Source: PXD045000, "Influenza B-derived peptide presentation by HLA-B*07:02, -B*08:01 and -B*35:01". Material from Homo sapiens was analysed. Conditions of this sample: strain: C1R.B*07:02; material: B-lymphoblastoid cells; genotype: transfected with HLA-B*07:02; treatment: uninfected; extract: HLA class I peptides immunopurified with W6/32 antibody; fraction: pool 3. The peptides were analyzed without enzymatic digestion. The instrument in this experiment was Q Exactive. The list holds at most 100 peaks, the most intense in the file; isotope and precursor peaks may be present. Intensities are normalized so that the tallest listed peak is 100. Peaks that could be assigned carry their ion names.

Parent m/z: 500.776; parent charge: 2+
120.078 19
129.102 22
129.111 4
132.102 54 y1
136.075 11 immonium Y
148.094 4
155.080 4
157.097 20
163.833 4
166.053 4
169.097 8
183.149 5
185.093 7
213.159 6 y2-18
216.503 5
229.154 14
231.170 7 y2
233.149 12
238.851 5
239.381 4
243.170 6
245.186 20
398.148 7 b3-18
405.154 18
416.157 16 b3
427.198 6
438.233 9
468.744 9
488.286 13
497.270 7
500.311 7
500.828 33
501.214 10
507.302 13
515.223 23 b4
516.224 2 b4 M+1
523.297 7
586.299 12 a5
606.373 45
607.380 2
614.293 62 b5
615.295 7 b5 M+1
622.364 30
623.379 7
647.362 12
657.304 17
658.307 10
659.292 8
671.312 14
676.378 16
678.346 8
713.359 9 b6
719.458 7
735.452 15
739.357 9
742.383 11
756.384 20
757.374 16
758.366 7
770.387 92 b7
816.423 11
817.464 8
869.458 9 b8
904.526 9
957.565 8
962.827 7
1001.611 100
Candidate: HYDVVVGVL
Probability correct: 99%
Modifications: none
Intensity explained: 31%
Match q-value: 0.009
Protein: UDP-GalNAc:beta-1,3-N-acetylgalactosaminyltransferase 2 (B3GALNT2, Q8NCR0)
Residues: 50-58
Protein's organism: Homo sapiens
Neutral mass: 999.537 Da
Order taken from the database: H1-D3